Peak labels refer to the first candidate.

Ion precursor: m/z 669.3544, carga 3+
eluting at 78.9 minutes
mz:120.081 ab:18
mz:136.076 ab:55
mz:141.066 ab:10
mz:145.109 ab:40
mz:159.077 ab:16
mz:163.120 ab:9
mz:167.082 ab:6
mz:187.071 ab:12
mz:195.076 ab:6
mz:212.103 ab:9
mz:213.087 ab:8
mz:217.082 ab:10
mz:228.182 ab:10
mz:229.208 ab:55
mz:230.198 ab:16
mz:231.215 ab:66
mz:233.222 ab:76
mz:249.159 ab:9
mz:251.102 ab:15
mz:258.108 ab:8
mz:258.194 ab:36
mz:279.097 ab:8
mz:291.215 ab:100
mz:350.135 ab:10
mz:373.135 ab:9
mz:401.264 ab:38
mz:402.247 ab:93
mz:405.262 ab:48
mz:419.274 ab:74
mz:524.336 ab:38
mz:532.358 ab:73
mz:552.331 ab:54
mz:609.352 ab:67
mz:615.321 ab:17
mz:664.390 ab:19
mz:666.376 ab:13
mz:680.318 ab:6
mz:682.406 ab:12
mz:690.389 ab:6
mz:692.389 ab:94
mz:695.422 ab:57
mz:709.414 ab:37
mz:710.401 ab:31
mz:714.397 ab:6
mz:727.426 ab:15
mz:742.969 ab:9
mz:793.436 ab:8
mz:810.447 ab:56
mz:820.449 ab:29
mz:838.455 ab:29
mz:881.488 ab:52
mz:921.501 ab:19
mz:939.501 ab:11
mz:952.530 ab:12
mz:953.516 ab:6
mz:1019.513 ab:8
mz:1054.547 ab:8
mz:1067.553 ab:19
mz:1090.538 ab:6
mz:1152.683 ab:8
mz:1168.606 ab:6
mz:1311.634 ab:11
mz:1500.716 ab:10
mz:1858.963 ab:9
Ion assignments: 120.081 -> Imm-F; 136.076 -> Imm-Y; 141.066 -> GT-H2O internal; 145.109 -> tag ion; 159.077 -> GT internal; 187.071 -> N[Deamidated]A internal; 217.082 -> TN[Deamidated] internal; 230.198 -> a(1)+; 251.102 -> DY-CO internal; 258.108 -> N[Deamidated]AA internal; 258.194 -> b(1)+; 279.097 -> DY internal; 291.215 -> y(1)+; 350.135 -> ADY internal; 373.135 -> N[Deamidated]AAD internal; 401.264 -> y(2)-H2O+; 402.247 -> y(2)-NH3+; 405.262 -> b(2)+; 419.274 -> y(2)+; 524.336 -> a(3)+; 532.358 -> y(3)+; 552.331 -> b(3)+; 609.352 -> b(4)+; 682.406 -> a(5)+; 692.389 -> b(5)-H2O+; 695.422 -> y(4)+; 710.401 -> b(5)+; 810.447 -> y(5)+; 820.449 -> b(6)-H2O+; 838.455 -> b(6)+; 881.488 -> y(6)+; 921.501 -> b(7)-H2O+; 939.501 -> b(7)+; 952.530 -> y(7)+; 1067.553 -> y(8)+; 1168.606 -> y(9)+; 1311.634 -> b(11)+
Call: [iTRAQ4plex]-LFFGTQTN[Deamidated]AADYIQK[iTRAQ4plex]
ID confidence: 99%
PTMs: an iTRAQ 4-plex tag on the N-terminus, deamidation on N8 and an iTRAQ 4-plex tag on K15
Theoretical neutral mass: 2005.0400 Da
Matched intensity: 75%
Backbone bonds with an ion: 14 of 14
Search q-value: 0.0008
Taxon: Neisseria gonorrhoeae
Observed mass: 2005.041 Da
Stretches of unproven order: none

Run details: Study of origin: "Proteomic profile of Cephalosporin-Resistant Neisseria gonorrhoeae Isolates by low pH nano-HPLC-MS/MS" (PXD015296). Taxonomy: Neisseria gonorrhoeae. The study compares the whole-cell proteomes of three extended-spectrum cephalosporin-resistant Neisseria gonorrhoeae clinical isolates with the susceptible reference strain ATCC 49226 to explore resistance mechanisms. All four strains were labelled with iTRAQ 4plex, mixed, and fractionated by high-pH reversed-phase chromatography before low-pH nano-LC-MS/MS. The sample: material: cells; medium: GC agar; time: 20 h growth; extract: whole-cell lysate, tryptic peptides; itraq channels: reference strain ATCC 49226 (114) and three cephalosporin-resistant clinical isolates (115, 116, 117). Enzyme: trypsin. The data come from Q Exactive.